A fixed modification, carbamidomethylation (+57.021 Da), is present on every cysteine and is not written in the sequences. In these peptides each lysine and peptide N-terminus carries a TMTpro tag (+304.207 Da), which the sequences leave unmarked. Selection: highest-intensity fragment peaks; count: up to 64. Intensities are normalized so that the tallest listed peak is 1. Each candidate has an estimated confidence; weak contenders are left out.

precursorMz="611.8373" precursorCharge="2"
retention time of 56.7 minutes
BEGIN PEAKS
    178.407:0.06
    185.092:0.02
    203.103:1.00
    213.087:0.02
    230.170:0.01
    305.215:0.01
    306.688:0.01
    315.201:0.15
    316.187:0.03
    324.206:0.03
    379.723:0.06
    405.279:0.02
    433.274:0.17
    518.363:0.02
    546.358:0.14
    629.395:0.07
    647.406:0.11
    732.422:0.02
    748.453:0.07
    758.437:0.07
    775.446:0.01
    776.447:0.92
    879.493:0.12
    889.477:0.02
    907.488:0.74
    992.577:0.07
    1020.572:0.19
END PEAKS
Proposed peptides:
1. QLTEMLPS (very high)
Formula: C47[13C]7H92N10[15N]2O17S | Monoisotopic mass: 1221.6600 Da | Mass error: +0.1 ppm | Protein: Transcription factor BTF3 (BTF3, P20290) | Residues: 142-149 | Cleavage: one end was not made by the enzyme
Matched peaks:
| m/z | ion |
|---|---|
| 203.103 | y2 |
| 316.187 | y3 |
| 433.274 | b1 |
| 546.358 | b2 |
| 647.406 | b3 |
| 776.447 | b4 |
| 907.488 | b5 |
| 1020.572 | b6 |
| 185.092 | y2-H2O |
| 629.395 | b3-H2O |
| 758.437 | b4-H2O |
| 889.477 | b5-H2O |
| 405.279 | a1 |
| 518.363 | a2 |
| 748.453 | a4 |
| 879.493 | a5 |
| 992.577 | a6 |
| 305.215 | tag ion |

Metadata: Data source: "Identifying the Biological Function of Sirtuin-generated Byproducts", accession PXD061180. Biological source: Homo sapiens. Sample details: strain: HCT116; material: cell lysate; extract: soluble fraction after 48-58 °C heat gradient; multiplexed treatments: water control, O-acetyl-ADP-ribose, ADP-ribose, nicotinamide, NAD, AMP (1 mM each). Digestion was done with trypsin. Tandem mass spectra were obtained on Orbitrap Fusion Lumos by means of HCD fragmentation.